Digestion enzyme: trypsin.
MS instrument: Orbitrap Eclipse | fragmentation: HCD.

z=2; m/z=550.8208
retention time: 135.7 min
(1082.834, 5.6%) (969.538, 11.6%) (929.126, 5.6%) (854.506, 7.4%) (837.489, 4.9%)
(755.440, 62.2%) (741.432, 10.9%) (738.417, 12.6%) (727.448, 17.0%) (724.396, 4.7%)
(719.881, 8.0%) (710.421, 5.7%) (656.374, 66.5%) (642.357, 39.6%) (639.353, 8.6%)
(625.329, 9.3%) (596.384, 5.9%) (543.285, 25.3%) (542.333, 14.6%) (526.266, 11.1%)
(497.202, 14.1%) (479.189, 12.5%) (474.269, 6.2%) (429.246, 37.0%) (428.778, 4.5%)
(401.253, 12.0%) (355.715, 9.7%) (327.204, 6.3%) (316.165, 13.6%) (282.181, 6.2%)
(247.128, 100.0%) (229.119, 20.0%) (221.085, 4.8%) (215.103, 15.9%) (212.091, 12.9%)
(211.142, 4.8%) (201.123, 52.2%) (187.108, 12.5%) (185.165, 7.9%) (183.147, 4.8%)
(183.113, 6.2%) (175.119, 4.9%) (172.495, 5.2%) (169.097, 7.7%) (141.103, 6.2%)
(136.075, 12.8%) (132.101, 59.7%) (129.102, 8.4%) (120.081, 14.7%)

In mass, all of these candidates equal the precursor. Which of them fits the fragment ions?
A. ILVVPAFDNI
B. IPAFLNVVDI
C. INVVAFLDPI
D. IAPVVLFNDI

IPAFLNVVDI, listed as B.

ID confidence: confident
Peak annotations: y1 at 132.101 | y2 at 247.128 | b2 at 211.142 | b3 at 282.181 | b4 at 429.246 | b5 at 542.333 | b6 at 656.374 | b7 at 755.440 | b8 at 854.506 | b9 at 969.538 | y2-18 at 229.119 | b6-17 at 639.353 | b7-17 at 738.417 | b8-17 at 837.489 | a2 at 183.147 | a4 at 401.253 | a7 at 727.448 | internal-PA-28 at 141.103 | internal-PA at 169.097 | internal-VD-28 at 187.108 | internal-VD at 215.103 | internal-PAF at 316.165 | internal-LNV at 327.204 | internal-FLNV at 474.269 | internal-PAFLNV at 642.357 | imm F at 120.081